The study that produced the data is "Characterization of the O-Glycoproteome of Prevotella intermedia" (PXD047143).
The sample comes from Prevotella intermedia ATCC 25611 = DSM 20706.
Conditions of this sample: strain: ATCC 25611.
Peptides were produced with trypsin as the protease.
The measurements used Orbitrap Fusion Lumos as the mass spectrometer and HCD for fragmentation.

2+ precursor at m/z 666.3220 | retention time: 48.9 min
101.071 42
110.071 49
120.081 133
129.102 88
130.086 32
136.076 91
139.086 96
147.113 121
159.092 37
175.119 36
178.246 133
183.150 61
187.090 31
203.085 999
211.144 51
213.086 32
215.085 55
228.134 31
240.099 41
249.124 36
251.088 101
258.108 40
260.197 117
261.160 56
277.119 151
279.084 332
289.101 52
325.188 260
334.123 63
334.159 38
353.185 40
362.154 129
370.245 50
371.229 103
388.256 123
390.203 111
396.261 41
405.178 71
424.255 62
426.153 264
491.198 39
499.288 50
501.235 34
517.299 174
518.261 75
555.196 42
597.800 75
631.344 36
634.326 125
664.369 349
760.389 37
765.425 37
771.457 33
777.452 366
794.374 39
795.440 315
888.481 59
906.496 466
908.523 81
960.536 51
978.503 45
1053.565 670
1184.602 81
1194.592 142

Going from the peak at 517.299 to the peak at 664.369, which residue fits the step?
The residue mass of phenylalanine (F) is 147.068, which matches the gap of 147.070.

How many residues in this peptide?
It contains 10 residues.

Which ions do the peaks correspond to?
101.071: Q immonium
120.081: F immonium
129.102: y1-18
130.086: y1-17
147.113: y1
215.085: b2-64
240.099: int(EQ-18)
249.124: int(FE-28)
251.088: a2
258.108: int(EQ)
260.197: y2
261.160: int(LF)
277.119: int(FE)
279.084: b2
362.154: b3-64
370.245: y3-18
371.229: y3-17
388.256: y3
390.203: int(FEL)
405.178: int(FEQ)
426.153: b3
491.198: b4-64
499.288: y4-18
517.299: y4
518.261: int(LFEQ)
555.196: b4
634.326: precursor-64^2
664.369: y5
777.452: y6
888.481: y7-18
906.496: y7
1053.565: y8
1184.602: y9

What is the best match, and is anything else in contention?
M[+15.9949]MFELFEQLK
Chance of being right: 0.95
Alternatives: none close